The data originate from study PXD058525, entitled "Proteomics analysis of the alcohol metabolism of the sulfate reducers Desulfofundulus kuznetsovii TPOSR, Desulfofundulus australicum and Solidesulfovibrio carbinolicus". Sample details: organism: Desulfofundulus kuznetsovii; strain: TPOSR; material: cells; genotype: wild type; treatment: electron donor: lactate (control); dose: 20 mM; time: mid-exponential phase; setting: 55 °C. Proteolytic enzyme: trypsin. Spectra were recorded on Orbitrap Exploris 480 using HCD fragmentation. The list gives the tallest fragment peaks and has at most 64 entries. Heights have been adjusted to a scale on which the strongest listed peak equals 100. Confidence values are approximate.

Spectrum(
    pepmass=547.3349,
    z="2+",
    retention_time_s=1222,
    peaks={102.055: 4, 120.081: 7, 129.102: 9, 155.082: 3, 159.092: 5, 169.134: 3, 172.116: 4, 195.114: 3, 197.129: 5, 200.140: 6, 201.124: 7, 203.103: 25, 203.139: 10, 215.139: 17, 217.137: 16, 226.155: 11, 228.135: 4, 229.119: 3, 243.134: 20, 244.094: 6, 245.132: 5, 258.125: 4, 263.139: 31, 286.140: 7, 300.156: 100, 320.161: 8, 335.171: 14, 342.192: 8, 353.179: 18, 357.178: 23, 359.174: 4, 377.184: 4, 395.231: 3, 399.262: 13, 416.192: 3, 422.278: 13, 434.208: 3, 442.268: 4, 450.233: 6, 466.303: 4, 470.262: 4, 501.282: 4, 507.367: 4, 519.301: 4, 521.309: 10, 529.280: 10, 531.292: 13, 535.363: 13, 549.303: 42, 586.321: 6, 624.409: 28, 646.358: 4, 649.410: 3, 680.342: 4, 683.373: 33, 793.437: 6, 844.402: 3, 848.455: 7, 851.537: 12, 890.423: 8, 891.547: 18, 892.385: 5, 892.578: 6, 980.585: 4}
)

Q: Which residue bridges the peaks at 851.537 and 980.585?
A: The gap equals 129.048 and corresponds to glutamate (E), which has a residue mass of 129.043.

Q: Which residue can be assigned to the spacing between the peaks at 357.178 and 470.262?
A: The spacing comes out at 113.084. That corresponds to leucine or isoleucine (L/I), residue mass 113.084.

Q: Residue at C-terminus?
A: A (alanine).

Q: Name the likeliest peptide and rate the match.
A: IENLPKPVIA - very strong, 99%

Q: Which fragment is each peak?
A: b5-H2O at 549.303, y6 at 624.409, b3 at 357.178, b2 at 243.134, a2 at 215.139, y4 at 399.262, int. PKPV at 422.278, int. PKPVI at 535.363, y8 at 851.537, y2 at 203.139, y9 at 980.585, a4 at 442.268, b4 at 470.262, immonium E at 102.055